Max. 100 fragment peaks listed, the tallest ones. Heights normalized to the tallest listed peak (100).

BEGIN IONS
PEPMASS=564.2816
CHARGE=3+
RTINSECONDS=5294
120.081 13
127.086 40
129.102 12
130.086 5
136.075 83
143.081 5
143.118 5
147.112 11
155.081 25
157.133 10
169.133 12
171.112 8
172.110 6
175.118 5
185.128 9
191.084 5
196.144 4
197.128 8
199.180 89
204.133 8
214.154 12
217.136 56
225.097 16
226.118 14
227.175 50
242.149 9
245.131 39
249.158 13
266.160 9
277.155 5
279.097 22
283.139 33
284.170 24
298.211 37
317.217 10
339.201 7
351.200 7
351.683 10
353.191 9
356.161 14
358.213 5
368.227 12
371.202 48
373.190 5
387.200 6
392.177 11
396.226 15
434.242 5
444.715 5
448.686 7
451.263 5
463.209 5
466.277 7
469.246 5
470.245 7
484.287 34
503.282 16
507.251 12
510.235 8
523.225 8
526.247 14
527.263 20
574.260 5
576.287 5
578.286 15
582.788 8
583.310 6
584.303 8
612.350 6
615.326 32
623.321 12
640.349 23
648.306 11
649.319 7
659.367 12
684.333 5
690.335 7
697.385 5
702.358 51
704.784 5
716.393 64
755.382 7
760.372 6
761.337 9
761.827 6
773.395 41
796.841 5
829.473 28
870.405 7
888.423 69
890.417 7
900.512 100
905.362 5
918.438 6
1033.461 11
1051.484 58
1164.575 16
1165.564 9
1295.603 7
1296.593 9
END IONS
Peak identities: 147.112 [y1 +K], 284.170 [y2 +H], 371.202 [y3 +S], 484.287 [y4 +I], 615.326 [y5 +M], 702.358 [y6 +S], 351.683 [y6^2], 773.395 [y7 +A], 387.200 [y7^2], 888.423 [y8 +D], 444.715 [y8^2], 1051.484 [y9 +Y], 526.247 [y9^2], 1164.575 [y10 +L], 582.788 [y10^2], 1295.603 [y11 +M], 648.306 [y11^2], 155.081 [b2 +GP], 283.139 [b3 +Q], 396.226 [b4 +I], 527.263 [b5 +M], 640.349 [b6 +L], 918.438 [b8 +YD], 129.102 [y1-H2O], 130.086 [y1-NH3], 266.160 [y2-H2O], 353.191 [y3-H2O], 466.277 [y4-H2O], 755.382 [y7-H2O], 870.405 [y8-H2O], 760.372 [y13-NH3^2], 510.235 [b5-NH3], 623.321 [b6-NH3], 127.086 [a2], 368.227 [a4], 612.350 [a6], 214.154 [internal QI-CO], 217.136 [internal IM-CO], 225.097 [internal SH], 226.118 [internal PQ], 242.149 [internal QI], 245.131 [internal IM], 249.158 [internal LY-CO], 277.155 [internal LY], 279.097 [internal YD], 339.201 [internal PQI], 358.213 [internal IML], 373.190 [internal QIM], 470.245 [internal PQIM], 136.075 [Imm-Y]
Best match: GPQIMLYDASMISHK
Estimated probability: 99%
Mods: none; Elemental formula: C74H119N19O22S2; Theoretical neutral mass: 1689.8218 Da; Precursor mass error: +0.7 ppm; Explained intensity: 58%; Species: Bacillus atrophaeus; Measured neutral mass: 1689.823 Da; Residues whose order the peaks leave open: G1-P2
Likely co-fragmented peptide: IIALGGVGEIGK, charge 2, m/z 563.85; its peaks: 204.133 [y2], 227.175 [b2], 298.211 [b3], 317.217 [y3], 503.282 [y5], 659.367 [y7], 716.393 [y8], 829.473 [y9], 900.512 [y10]

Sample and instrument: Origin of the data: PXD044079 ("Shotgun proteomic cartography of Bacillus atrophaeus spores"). The sample was obtained from Bacillus atrophaeus ATCC 9372. The sample: strain: ATCC 9372; material: spores; extract: SDS-PAGE single band, trypsin digest. Proteins were subjected to digestion with trypsin. Tandem mass spectra were obtained on Q Exactive HF.